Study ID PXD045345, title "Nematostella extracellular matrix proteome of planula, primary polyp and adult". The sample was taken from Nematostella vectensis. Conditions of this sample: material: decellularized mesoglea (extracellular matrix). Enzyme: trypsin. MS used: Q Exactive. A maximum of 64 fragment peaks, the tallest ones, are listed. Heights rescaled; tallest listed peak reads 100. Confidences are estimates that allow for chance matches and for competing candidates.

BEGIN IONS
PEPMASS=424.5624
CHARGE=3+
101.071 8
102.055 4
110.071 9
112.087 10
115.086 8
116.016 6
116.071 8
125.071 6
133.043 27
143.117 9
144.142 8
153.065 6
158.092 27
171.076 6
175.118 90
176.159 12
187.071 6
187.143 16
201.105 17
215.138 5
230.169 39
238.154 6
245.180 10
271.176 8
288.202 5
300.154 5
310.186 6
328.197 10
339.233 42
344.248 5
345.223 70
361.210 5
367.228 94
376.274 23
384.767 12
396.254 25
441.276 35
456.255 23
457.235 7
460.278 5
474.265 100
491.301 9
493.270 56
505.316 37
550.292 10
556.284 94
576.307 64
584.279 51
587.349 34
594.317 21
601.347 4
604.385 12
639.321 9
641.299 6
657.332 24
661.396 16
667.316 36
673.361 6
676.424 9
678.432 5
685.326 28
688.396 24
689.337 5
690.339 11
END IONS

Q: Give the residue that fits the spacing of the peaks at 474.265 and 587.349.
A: Subtraction gives 113.084, which matches the residue mass of leucine or isoleucine (L/I) (113.084).

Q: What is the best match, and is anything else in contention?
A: [+229.1629]-HGC[+57.0215]TIEGLR
Confidence: 99%

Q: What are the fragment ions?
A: 102.055 = imm(E), 110.071 = imm(H), 112.087 = imm(R-NH3), 133.043 = imm(C(cam)), 158.092 = y1-NH3, 175.118 = y1, 187.071 = internal EG, 187.143 = internal TI-CO, 215.138 = internal TI, 230.169 = whole tag, 271.176 = y2-NH3, 288.202 = y2, 300.154 = internal IEG, 328.197 = y3-NH3, 339.233 = a1, 345.223 = y3, 367.228 = b1, 396.254 = a2, 456.255 = y4-H2O, 457.235 = y4-NH3, 474.265 = y4, 556.284 = a3, 584.279 = b3, 587.349 = y5, 657.332 = a4, 667.316 = b4-H2O, 685.326 = b4, 688.396 = y6

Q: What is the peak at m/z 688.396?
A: m/z 688.396: y6, the last 6 residues (TIEGLR), charge 1+.

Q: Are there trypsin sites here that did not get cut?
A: Zero.

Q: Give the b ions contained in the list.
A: b1, b3 and b4.